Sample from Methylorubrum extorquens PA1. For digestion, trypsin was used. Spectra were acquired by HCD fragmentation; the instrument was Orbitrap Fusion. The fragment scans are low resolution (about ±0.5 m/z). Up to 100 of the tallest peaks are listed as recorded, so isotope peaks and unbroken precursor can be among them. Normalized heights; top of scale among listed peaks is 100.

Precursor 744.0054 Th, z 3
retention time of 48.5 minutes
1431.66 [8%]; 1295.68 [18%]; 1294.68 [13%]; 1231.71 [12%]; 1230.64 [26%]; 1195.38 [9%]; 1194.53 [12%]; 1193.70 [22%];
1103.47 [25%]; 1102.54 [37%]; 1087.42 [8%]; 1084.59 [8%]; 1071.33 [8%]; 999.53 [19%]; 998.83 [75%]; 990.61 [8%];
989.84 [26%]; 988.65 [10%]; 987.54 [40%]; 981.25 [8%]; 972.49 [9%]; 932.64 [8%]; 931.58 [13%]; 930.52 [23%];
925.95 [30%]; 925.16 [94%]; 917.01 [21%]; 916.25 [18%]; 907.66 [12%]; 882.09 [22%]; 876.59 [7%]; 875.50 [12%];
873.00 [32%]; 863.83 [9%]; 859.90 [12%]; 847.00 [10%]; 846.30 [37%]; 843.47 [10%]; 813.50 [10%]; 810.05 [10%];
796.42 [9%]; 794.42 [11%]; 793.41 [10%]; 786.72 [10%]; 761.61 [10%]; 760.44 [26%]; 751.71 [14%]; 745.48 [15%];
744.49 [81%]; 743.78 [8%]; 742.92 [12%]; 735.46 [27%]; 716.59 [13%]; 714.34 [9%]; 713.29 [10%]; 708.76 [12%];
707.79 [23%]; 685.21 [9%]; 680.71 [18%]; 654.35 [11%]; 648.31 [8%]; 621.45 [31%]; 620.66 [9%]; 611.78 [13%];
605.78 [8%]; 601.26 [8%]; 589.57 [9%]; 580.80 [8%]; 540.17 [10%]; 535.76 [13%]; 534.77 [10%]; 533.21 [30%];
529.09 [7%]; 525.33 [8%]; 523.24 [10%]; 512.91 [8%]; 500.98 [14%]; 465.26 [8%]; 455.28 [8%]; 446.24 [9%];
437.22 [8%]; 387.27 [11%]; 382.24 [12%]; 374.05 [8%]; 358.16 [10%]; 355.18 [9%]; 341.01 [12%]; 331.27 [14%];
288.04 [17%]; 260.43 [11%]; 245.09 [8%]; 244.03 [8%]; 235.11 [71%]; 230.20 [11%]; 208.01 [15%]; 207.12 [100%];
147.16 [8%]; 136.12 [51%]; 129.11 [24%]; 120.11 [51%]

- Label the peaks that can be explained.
  - 288.04: y2 +LR
- 387.27: y3 +V
- 589.57: y5 +AM
- 760.44: y7 +GN
- 875.50: y8 +D
- 1193.70: y11 +C(cam)TG
- 1294.68: y12 +T
- 1431.66: y13 +H
- 716.59: y13 2+
- 846.30: y16 2+ +TSA
- 925.16: y18 2+ +SA
- 998.83: y19 2+ +F
- 235.11: b2 +AY
- 382.24: b3 +F
- 540.17: b5 +SA
- 207.12: a2
- 120.11: immonium F
- 136.12: immonium Y
- 761.61: y7 isotope
- 876.59: y8 isotope
- 1194.53: y11 isotope

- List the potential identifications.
  AYFSATSAHTC(cam)TGDGNAMVLR
Chance of being right: 99%